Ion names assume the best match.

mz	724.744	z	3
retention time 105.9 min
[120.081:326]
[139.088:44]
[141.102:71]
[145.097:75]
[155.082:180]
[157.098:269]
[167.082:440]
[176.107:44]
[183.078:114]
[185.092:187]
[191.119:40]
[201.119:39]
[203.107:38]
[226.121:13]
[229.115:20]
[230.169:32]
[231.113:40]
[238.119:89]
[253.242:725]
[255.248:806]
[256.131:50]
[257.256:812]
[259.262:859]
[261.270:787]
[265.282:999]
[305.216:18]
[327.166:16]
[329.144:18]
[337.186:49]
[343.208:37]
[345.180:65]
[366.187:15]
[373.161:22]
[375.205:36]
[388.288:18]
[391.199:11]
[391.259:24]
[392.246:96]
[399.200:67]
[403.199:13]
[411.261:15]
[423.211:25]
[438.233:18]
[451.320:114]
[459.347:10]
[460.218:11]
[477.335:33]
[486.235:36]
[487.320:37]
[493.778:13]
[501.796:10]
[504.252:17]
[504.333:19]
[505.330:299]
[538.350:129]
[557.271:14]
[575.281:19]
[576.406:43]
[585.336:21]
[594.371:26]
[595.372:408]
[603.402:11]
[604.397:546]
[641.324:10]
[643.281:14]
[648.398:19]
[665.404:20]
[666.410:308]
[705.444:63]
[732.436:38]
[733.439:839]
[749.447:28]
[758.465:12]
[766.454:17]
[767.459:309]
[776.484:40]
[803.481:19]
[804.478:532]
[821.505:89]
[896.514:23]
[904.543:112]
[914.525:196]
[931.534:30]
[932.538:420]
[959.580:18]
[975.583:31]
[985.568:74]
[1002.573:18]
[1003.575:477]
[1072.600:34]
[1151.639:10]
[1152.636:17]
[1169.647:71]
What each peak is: y1 451.320; y2 538.350; y3 595.372; y4 666.410; y5 767.459; y6 914.525; y7 985.568; y8 1072.600; y9 1169.647; b1 392.246; b2 505.330; b3 604.397; b4 733.439; b5 804.478; b6 932.538; b7 1003.575; y4-H2O 648.398; y5-H2O 749.447; y6-H2O 896.514; y9-H2O 1151.639; b2-H2O 487.320; a2 477.335; a3 576.406; a4 705.444; a5 776.484; a6 904.543; a7 975.583; int PS-CO 157.098; int PS-H2O 167.082; int PS 185.092; int APS-H2O 238.119; int APS 256.131; int APSA 327.166; int EAQ 329.144; int AFTA 391.199; int PSAF 403.199; int PSAFTA 575.281; immonium F 120.081; tag ion 305.216
Peptide: (tmtpro)-SIVEAQAPSAFTAGSK(tmtpro) (near certain)
Molecular formula: C84[13C]14H160N20[15N]4O30
Monoisotopic mass: 2171.2083 Da
Cleavages seen: 15 of 15
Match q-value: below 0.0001
Precursor neutral mass: 2171.210 Da

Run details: The sample analysed here came from Cricetulus griseus. Recorded for this sample: run type: fraction series; strain: CHO-K1 GS; material: cells; extract: tryptic peptides, high pH reversed-phase fraction; fraction: fraction 3. Digestion enzyme: trypsin. Run on timsTOF Pro.